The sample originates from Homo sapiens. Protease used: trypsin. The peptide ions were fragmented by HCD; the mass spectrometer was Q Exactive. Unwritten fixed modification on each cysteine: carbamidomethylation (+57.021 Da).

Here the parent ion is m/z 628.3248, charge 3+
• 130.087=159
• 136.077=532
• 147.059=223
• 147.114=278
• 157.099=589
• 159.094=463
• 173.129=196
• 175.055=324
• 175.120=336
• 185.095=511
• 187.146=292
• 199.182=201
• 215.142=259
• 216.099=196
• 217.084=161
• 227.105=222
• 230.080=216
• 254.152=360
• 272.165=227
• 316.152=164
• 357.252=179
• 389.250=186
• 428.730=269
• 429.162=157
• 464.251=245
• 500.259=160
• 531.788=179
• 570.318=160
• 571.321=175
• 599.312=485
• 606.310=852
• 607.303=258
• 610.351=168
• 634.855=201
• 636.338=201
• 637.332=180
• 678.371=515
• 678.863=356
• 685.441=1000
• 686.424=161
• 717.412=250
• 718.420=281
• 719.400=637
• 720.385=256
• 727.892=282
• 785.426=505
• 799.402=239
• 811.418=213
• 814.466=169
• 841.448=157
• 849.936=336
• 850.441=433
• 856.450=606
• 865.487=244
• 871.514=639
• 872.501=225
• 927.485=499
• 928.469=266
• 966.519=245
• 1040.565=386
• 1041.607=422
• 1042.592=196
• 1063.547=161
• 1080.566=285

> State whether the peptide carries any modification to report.
No, none.

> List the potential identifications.
SPEDVSEVLAHIGTCLR
Confidence in the match: 99%

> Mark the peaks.
157.099 = a2; 175.120 = y1; 185.095 = b2; 254.152 = IGT-18 internal; 272.165 = IGT internal; 316.152 = VSE internal; 428.730 = y7^2; 429.162 = b4; 464.251 = y8^2; 570.318 = y10^2; 599.312 = y16^3; 606.310 = y5; 634.855 = y11^2; 678.371 = y12^2; 719.400 = y6; 727.892 = y13^2; 785.426 = y14^2; 849.936 = y15^2; 850.441 = y15^2+i; 856.450 = y7; 927.485 = y8; 1040.565 = y9